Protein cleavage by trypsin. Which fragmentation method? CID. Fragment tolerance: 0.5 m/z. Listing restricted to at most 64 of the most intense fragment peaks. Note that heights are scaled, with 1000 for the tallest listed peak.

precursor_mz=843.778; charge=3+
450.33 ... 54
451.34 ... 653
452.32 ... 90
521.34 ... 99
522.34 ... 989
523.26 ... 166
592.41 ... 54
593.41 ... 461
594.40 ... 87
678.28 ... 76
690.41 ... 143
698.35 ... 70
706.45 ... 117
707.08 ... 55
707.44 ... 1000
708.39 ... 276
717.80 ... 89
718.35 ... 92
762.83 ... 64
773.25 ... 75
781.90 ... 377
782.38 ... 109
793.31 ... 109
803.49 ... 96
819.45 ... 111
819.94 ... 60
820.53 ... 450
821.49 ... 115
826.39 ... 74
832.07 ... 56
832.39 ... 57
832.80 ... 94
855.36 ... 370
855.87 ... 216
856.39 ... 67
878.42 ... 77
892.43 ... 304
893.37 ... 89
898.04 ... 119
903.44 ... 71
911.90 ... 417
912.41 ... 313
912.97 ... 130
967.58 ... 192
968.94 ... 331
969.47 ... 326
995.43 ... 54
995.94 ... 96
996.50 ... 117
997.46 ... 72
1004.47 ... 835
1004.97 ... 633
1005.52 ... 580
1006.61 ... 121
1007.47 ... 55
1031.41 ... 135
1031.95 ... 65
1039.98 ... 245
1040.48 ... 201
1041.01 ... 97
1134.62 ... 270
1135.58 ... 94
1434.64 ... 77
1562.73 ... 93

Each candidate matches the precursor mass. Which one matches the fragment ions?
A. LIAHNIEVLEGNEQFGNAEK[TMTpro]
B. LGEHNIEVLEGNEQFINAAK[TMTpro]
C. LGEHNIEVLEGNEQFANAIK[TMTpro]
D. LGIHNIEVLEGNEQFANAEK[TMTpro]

B, namely LGEHNIEVLEGNEQFINAAK[TMTpro]. Count the b and y ions that match: 4 for A, 22 for B, 16 for C and 4 for D.

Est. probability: 99%
Peak labels: 451.34 = y1 | 522.34 = y2 | 593.41 = y3 | 707.44 = y4 | 820.53 = y5 | 967.58 = y6 | 698.35 = y10^2 | 762.83 = y11^2 | 819.45 = y12^2 | 793.31 = b7 | 892.43 = b8 | 1134.62 = b10 | 1434.64 = b13 | 718.35 = b13^2 | 1562.73 = b14 | 781.90 = b14^2 | 855.36 = b15^2 | 911.90 = b16^2 | 968.94 = b17^2 | 1004.47 = b18^2 | 1039.98 = b19^2 | 690.41 = y4-17 | 803.49 = y5-17 | 995.43 = b18-18^2 | 452.32 = y1 M+1 | 594.40 = y3 M+1 | 708.39 = y4 M+1 | 821.49 = y5 M+1 | 893.37 = b8 M+1 | 1135.58 = b10 M+1